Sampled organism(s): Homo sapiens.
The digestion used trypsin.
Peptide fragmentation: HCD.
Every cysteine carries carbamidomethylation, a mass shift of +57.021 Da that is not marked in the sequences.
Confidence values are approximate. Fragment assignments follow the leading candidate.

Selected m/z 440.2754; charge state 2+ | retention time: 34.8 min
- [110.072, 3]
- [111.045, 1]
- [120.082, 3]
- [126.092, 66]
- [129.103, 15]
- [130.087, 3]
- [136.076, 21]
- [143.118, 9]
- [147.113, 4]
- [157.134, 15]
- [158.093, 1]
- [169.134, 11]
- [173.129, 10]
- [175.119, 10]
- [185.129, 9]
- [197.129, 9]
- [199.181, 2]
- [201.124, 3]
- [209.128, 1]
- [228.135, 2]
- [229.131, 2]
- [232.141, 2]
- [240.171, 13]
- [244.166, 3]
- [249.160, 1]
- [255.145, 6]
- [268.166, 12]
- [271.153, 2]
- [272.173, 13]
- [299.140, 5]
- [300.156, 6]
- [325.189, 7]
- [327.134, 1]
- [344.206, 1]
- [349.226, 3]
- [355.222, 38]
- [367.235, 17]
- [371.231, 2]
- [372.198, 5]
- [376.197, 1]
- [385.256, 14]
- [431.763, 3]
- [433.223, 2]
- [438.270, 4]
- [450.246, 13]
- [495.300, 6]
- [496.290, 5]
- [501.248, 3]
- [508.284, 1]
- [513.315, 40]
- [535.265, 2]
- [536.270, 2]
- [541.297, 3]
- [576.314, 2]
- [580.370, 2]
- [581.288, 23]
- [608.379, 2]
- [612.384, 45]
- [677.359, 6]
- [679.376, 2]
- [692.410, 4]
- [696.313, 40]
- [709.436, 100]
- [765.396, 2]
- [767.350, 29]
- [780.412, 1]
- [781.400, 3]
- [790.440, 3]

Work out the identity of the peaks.
175.119: y1
272.173: y2
385.256: y3
513.315: y4
612.384: y5
709.436: y6
355.222: y6 2+
268.166: b2
367.235: b3
608.379: b5
158.093: y1-NH3
255.145: y2-NH3
496.290: y4-NH3
692.410: y6-NH3
349.226: b3-H2O
143.118: a1
240.171: a2
431.763: p-NH3 2+
169.134: int. PV-CO
197.129: int. PV
228.135: int. VQ
325.189: int. PVQ
438.270: int. PVQL

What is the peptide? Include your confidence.
[Acetyl]-KPVQLPR
Confidence in the match: very strong
Likely interfering peptide: IADMGFAR (2+, m/z 440.72): b2 185.129, b3 300.156, y4 450.246, y5 581.288, y6 696.313, y7 767.350